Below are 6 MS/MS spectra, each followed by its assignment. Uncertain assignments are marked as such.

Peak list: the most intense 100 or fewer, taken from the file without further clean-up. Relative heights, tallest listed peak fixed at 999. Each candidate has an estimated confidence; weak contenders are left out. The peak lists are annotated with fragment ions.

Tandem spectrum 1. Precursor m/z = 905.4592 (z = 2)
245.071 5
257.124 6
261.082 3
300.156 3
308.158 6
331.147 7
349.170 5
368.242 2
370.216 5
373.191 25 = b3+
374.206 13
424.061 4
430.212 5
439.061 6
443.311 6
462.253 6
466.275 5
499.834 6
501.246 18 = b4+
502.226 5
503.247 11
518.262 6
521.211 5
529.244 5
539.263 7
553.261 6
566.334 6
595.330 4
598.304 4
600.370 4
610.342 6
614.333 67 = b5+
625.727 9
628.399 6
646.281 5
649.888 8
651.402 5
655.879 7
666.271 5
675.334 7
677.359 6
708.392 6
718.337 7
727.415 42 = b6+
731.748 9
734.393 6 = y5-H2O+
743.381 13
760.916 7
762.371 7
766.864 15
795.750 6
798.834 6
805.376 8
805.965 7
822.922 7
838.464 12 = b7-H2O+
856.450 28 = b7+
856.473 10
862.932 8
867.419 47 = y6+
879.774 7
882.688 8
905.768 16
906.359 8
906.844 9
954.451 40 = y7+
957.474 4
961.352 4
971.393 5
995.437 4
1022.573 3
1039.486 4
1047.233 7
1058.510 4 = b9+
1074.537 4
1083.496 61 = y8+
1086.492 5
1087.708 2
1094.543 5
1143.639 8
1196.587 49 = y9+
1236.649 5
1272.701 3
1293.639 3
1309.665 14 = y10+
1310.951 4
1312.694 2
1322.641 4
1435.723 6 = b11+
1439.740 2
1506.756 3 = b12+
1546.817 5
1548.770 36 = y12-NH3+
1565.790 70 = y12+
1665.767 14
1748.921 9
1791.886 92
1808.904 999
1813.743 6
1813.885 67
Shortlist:
- LMQQLLESDK[hydroxyisobutyryl]YAER | 0.85
Backbone bonds with an ion: 10 of 13
Organism: Mus musculus

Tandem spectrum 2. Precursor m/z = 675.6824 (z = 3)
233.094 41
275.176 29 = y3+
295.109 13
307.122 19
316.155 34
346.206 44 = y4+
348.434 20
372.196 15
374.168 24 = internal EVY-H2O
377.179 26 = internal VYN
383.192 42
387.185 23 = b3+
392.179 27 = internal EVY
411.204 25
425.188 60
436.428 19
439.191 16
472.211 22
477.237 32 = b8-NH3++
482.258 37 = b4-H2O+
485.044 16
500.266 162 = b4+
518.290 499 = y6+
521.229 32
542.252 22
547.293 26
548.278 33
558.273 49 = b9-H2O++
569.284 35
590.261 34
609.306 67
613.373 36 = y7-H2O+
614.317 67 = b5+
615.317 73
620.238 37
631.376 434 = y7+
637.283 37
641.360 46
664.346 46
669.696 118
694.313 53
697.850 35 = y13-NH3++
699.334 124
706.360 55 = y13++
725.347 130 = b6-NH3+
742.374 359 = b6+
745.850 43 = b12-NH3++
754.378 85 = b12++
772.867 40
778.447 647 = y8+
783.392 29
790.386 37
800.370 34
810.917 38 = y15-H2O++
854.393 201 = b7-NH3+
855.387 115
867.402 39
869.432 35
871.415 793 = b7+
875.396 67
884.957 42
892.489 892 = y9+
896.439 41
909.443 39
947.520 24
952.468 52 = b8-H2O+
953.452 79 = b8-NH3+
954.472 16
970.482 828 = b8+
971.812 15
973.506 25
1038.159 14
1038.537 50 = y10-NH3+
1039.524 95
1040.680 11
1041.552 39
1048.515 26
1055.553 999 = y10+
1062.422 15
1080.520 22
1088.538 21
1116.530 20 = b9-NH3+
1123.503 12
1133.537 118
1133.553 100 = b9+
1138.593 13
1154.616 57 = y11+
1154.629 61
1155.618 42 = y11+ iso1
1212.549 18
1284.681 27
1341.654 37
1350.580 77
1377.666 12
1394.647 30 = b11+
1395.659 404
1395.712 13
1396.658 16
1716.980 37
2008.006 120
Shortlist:
- AK[Lactyl]DINQEVYNFLATAGAK | 0.75

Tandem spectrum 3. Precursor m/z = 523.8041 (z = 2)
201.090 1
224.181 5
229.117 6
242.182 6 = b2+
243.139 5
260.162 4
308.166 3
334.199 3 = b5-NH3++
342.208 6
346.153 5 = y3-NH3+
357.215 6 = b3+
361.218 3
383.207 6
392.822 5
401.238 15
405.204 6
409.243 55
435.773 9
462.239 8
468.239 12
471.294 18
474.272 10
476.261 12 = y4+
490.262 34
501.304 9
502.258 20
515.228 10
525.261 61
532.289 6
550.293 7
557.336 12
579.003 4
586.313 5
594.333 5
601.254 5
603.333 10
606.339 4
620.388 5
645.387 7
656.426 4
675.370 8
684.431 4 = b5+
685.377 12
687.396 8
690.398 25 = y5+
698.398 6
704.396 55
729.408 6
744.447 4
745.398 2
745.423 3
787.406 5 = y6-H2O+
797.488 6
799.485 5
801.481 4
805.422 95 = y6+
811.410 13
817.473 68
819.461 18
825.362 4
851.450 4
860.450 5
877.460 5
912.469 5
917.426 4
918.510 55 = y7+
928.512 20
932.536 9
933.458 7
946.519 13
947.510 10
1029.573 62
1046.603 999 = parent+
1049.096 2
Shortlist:
- KLDK[hydroxyisobutyryl]LGMR | 0.40

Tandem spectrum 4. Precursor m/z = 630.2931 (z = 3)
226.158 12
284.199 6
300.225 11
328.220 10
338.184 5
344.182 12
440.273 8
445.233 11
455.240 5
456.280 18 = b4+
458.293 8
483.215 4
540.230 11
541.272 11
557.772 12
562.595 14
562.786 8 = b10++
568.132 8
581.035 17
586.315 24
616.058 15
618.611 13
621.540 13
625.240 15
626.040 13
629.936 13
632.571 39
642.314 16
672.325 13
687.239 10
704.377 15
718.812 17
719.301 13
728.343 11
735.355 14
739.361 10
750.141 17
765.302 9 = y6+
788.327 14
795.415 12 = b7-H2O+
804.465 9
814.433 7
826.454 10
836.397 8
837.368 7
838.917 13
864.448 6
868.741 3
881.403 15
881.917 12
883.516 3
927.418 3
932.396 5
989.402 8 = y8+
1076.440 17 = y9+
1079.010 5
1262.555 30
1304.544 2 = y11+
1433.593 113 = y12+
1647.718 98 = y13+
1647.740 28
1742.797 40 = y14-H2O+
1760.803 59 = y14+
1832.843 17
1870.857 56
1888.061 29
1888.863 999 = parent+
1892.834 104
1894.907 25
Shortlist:
- GALK[hydroxyisobutyryl]EEVSSHDQEMDK | 0.40

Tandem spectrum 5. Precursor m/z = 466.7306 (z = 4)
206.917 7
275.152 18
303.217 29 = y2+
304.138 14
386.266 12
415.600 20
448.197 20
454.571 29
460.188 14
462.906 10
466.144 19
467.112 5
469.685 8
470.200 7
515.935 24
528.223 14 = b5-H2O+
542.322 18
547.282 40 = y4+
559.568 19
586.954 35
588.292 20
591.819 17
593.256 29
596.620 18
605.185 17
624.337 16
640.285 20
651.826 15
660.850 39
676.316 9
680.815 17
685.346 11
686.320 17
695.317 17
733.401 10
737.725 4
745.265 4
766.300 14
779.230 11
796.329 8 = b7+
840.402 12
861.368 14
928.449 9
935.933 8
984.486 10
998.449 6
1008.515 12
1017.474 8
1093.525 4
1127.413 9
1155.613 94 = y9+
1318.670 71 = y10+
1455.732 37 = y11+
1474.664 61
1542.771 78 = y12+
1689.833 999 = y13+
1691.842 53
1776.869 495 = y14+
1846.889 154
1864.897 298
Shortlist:
- SSFSHYSGLK[hydroxyisobutyryl]HEDKR | 0.85
Backbone bonds with an ion: 9 of 14
Organism: Mus musculus

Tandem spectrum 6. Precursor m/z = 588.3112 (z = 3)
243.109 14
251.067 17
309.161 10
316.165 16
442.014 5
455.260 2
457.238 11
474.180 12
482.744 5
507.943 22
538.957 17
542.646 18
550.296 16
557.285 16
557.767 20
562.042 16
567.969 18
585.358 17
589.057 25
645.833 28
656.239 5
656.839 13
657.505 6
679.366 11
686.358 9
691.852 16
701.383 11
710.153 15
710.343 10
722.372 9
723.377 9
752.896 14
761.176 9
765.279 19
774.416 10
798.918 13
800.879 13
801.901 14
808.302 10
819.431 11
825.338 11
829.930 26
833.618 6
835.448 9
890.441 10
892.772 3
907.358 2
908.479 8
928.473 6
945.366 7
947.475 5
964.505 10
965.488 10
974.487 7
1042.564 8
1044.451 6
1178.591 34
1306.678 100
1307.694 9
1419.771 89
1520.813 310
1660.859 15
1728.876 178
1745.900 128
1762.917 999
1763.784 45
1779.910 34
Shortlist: none found

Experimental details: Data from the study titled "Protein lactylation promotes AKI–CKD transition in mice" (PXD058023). Derived from Mus musculus. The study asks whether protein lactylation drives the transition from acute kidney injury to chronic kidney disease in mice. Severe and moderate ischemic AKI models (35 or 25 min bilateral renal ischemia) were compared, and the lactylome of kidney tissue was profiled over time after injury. The digestion used trypsin. Acquisition was done on timsTOF Pro. The peak lists were processed by MaxQuant, which moves fragments of known charge to their 1+ m/z.